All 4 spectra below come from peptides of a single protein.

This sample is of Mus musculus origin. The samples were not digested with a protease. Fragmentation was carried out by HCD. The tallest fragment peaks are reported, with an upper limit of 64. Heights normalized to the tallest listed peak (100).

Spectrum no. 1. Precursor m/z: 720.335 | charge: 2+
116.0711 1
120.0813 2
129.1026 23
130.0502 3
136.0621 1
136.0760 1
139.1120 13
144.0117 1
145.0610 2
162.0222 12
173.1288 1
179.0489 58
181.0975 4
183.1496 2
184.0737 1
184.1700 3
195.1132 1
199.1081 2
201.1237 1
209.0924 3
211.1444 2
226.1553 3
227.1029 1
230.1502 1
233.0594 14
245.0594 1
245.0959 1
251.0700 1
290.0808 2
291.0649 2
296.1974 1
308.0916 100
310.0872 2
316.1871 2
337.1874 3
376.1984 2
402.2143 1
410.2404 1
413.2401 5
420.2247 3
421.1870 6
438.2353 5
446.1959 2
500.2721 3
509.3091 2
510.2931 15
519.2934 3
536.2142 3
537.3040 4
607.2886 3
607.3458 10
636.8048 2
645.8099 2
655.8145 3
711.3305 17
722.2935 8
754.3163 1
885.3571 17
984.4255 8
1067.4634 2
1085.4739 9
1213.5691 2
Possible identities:
1) EPKTVYWDRDM, 0.99
Interpreted peaks: 136.0760 (Y immonium), 199.1081 (a(2)), 209.0924 (b(2)-H2O), 227.1029 (b(2)), 337.1874 (b(3)-H2O), 421.1870 (y(3)), 438.2353 (b(4)-H2O), 536.2142 (y(4)), 537.3040 (b(5)-H2O), 607.2886 (y(9)++), 636.8048 (b(10)-H2O++), 645.8099 (b(10)++), 655.8145 (y(10)++), 711.3305 (precursor-H2O++), 722.2935 (y(5)), 885.3571 (y(6)), 984.4255 (y(7)), 1067.4634 (y(8)-H2O), 1085.4739 (y(8)), 1213.5691 (y(9))

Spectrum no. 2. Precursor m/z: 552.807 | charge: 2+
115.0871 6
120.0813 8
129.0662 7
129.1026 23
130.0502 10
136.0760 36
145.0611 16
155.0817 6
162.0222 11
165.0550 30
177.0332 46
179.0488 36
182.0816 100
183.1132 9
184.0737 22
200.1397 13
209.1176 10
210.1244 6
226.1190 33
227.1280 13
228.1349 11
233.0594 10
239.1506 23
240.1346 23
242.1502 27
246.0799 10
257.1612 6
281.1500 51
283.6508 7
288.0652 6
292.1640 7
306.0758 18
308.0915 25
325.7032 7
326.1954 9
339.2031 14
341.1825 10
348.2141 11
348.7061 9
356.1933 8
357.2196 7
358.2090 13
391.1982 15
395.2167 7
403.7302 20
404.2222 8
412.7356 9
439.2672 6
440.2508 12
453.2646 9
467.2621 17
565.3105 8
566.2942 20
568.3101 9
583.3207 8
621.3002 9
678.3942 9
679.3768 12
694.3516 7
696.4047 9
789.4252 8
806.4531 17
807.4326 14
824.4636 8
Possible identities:
1) QKTPQIQVY, 0.99
Interpreted peaks: 136.0760 (Y immonium), 182.0816 (y(1)), 226.1190 (int(PQ)), 228.1349 (b(4)++), 239.1506 (b(2)-H2O), 240.1346 (b(2)-NH3), 242.1502 (int(QI)), 257.1612 (b(2)), 281.1500 (y(2)), 283.6508 (b(5)-NH3++), 292.1640 (b(5)++), 339.2031 (int(PQI)), 341.1825 (b(3)-NH3), 348.7061 (b(6)++), 358.2090 (b(3)), 391.1982 (y(3)-H2O), 403.7302 (b(7)-H2O++), 404.2222 (b(7)-NH3++), 412.7356 (b(7)++), 440.2508 (int(TPQI)), 453.2646 (b(8)-H2O++), 467.2621 (int(PQIQ)), 565.3105 (b(5)-H2O), 566.2942 (b(5)-NH3), 583.3207 (b(5)), 678.3942 (b(6)-H2O), 679.3768 (b(6)-NH3), 696.4047 (b(6)), 806.4531 (b(7)-H2O), 807.4326 (b(7)-NH3), 824.4636 (b(7))

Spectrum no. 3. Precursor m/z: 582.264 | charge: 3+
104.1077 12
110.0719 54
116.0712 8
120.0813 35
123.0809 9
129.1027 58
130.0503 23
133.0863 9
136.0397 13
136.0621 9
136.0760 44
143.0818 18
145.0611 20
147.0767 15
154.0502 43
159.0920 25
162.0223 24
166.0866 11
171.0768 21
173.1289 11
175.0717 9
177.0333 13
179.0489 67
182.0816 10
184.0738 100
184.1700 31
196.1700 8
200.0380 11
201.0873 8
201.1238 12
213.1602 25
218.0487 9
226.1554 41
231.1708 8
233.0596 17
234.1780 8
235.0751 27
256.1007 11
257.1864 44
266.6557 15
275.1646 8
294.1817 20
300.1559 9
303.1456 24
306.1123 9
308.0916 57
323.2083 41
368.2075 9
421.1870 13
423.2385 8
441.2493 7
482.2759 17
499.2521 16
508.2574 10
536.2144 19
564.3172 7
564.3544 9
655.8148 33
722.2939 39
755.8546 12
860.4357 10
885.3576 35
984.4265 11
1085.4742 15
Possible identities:
1) SM(+15.99)AEPKTVYWDRDM, 0.99
Interpreted peaks: 136.0760 (Y immonium), 159.0920 (W immonium), 171.0768 (b(2)-CH4SO), 235.0751 (b(2)), 306.1123 (b(3)), 421.1870 (y(3)), 536.2144 (y(4)), 655.8148 (y(10)++), 722.2939 (y(5)), 755.8546 (y(12)++), 885.3576 (y(6)), 984.4265 (y(7)), 1085.4742 (y(8))

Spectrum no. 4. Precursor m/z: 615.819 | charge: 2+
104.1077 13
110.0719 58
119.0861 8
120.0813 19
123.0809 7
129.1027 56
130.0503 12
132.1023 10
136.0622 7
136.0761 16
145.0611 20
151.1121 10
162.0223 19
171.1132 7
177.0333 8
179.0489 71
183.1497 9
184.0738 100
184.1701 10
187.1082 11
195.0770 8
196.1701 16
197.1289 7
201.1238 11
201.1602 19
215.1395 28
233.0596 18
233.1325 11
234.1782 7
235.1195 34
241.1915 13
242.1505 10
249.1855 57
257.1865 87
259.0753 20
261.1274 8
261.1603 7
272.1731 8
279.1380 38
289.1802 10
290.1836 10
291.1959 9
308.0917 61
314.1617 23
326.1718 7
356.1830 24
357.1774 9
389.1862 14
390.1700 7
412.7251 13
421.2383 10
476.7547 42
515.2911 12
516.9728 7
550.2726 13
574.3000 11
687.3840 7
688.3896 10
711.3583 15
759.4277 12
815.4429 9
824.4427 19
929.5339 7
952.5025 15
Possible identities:
1) HPPHIEIQM(+15.99)L, 0.99
Interpreted peaks: 110.0719 (H immonium), 132.1023 (y(1)), 215.1395 (y(2)-CH4SO), 235.1195 (b(2)), 261.1274 (y(2)-H2O), 279.1380 (y(2)), 314.1617 (b(3)-H2O), 356.1830 (b(6)++), 389.1862 (y(3)-H2O), 390.1700 (y(3)-NH3), 412.7251 (b(7)++), 476.7547 (b(8)++), 550.2726 (b(9)++), 574.3000 (int(PPHIE)), 687.3840 (int(PPHIEI)), 711.3583 (b(6)), 824.4427 (b(7)), 952.5025 (b(8))

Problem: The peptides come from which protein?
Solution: Beta-2-microglobulin (B2m, P01887).

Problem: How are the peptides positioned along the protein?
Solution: QKTPQIQVY (22-30), HPPHIEIQML (51-60), SMAEPKTVYWDRDM (106-119), EPKTVYWDRDM (109-119).

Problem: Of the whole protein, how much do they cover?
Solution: 28% (33 of 119 residues).